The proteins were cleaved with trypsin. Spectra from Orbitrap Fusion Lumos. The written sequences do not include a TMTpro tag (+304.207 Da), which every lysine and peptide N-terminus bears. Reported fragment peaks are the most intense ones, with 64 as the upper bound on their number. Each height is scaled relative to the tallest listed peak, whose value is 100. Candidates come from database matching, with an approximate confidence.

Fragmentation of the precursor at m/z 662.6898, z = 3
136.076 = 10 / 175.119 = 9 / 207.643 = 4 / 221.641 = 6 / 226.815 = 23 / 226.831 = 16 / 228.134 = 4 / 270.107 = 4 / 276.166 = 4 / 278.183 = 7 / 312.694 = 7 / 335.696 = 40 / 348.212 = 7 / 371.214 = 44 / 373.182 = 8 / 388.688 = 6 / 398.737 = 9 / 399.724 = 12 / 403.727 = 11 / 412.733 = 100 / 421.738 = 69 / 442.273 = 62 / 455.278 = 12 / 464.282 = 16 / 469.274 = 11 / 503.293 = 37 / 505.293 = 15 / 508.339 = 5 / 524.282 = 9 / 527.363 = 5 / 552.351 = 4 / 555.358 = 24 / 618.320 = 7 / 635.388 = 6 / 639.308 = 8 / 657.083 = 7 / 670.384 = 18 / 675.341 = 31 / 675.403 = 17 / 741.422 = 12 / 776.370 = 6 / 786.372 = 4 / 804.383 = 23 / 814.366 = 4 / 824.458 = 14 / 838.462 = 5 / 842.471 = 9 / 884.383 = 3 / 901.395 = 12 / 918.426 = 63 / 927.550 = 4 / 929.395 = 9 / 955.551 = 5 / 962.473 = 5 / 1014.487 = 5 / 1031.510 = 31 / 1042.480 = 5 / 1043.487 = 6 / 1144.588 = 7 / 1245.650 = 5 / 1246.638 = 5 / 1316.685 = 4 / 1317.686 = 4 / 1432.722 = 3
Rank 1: HLN(deam)ATIINEGDINTR [99%]
Modifications: deamidation on N3
Elemental formula: C78[13C]7H141N23[15N]2O29
Calculated mass: 1985.0503 Da
Matched intensity: 72%
Backbone bonds with an ion: 13 of 14
Precursor neutral mass: 1985.048 Da
Peak annotations: 175.12 [y1], 276.17 [y2], 503.29 [y4], 618.32 [y5], 675.34 [y6], 804.38 [y7], 918.43 [y8], 1031.51 [y9], 1144.59 [y10], 1245.65 [y11], 1316.69 [y12], 442.27 [b1], 221.64 [b1 2+], 555.36 [b2], 278.18 [b2 2+], 670.38 [b3], 335.70 [b3 2+], 741.42 [b4], 371.21 [b4 2+], 842.47 [b5], 421.74 [b5 2+], 955.55 [b6], 373.18 [y3-NH3], 786.37 [y7-H2O], 901.40 [y8-NH3], 1014.49 [y9-NH3], 824.46 [b5-H2O], 412.73 [b5-H2O 2+], 469.27 [b6-H2O 2+], 527.36 [a2], 228.13 [IN internal], 1317.69 [y12 isotope]